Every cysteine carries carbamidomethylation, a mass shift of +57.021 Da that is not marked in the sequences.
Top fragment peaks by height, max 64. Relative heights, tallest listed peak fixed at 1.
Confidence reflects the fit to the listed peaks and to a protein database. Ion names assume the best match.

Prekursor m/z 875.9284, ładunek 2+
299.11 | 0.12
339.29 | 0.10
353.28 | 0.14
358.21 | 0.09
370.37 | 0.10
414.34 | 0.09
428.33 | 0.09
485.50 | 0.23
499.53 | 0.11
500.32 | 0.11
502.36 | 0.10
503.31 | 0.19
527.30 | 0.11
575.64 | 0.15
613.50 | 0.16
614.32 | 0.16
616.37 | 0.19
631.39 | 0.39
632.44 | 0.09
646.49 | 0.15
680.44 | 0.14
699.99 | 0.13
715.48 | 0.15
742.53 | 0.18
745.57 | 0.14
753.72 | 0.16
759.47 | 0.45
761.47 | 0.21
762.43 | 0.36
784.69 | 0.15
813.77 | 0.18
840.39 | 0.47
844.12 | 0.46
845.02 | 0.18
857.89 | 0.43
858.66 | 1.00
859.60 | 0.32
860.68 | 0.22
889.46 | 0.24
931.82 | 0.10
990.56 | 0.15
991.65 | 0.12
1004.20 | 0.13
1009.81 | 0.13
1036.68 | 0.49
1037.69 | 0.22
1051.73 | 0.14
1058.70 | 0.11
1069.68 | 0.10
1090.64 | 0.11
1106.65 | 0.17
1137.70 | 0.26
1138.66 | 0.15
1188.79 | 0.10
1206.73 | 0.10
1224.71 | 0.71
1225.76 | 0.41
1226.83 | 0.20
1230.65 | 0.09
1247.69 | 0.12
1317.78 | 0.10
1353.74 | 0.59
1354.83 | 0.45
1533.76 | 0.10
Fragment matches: y6 (646.49); y7 (761.47); y8 (889.46); y9 (1036.68); y10 (1137.70); y11 (1224.71); y12 (1353.74); y14^2 (762.43); b5 (527.30); b7 (715.48); b9 (990.56); b14 (1533.76); y4-H2O (428.33); a4 (370.37); b9 M+1 (991.65); y9 M+1 (1037.69); y10 M+1 (1138.66); y11 M+1 (1225.76); y12 M+1 (1354.83)
Sequence: LNAVESTFQDAES(fo)IAK, 85%
PTMs: formylation on S13
Elemental formula: C75H119N19O29
Precursor mass error: +0.1 ppm
Explained intensity: 37%
Cleavages seen: 9 of 15
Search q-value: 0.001

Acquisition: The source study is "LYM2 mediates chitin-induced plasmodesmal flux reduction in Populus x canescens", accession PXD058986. The sample comes from Populus tremula x Populus alba. Sample conditions: strain: INRA 717-1B4; material: leaf; extract: chitin bead affinity pull-down, SDS-PAGE gel slice in-gel tryptic digest. Cleavage enzyme: trypsin. Which instrument? LTQ Orbitrap Velos. MS2 resolution: low (0.5 m/z tolerance).